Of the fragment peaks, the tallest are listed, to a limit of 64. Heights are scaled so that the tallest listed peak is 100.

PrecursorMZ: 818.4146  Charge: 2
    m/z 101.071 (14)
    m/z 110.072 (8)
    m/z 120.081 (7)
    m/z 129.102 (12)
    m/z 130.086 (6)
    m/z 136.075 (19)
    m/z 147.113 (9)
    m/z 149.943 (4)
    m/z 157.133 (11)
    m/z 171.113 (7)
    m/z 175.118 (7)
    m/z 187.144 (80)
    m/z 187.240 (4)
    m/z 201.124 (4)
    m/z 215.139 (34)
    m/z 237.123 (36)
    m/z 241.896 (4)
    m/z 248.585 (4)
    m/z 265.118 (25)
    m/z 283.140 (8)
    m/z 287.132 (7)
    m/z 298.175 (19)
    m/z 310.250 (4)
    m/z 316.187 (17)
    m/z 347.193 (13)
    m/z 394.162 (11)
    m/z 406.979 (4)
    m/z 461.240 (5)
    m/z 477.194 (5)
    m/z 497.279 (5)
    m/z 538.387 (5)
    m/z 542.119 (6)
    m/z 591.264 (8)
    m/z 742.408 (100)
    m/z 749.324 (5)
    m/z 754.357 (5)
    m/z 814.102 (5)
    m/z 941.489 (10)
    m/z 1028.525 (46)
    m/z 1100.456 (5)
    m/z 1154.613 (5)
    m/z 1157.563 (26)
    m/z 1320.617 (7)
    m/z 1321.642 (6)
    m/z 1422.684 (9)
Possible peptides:
* TITYESAQPNALAEK (prob. 99%)
Modified residues: none
Calculated mass: 1634.8152 Da
Mass error: -0.3 ppm
Explained intensity: 79%
Backbone bonds with an ion: 8 of 14
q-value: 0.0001
Measured neutral mass: 1634.815 Da
Order not fixed by the main ion series: T1-I2, A7-Q8, P9-L12, A13-E14
Peak assignments: y(7) 742.408, a(2) 187.144, y(10) 1028.525, int TY-CO 237.123, b(2) 215.139, y(11) 1157.563, int TY 265.118, imm. Y 136.075, b(3)-H2O 298.175, b(3) 316.187, imm. Q 101.071, y(3) 347.193, y(1)-H2O 129.102, int TYE 394.162, y(9) 941.489, y(1) 147.113, int PNA 283.140, y(12) 1320.617, int SAQ 287.132, y(1)-NH3 130.086, b(4)-H2O 461.240

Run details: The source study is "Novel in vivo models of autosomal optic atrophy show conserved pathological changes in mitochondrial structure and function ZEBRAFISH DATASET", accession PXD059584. Species of origin: Danio rerio. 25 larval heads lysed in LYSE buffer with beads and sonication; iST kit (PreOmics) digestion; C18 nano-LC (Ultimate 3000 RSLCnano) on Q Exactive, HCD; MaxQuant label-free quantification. Sample details: material: larval heads. Proteolysis was carried out with trypsin. Analysis was carried out on Q Exactive. Fragments with a clear isotope pattern were recalculated as singly charged ions.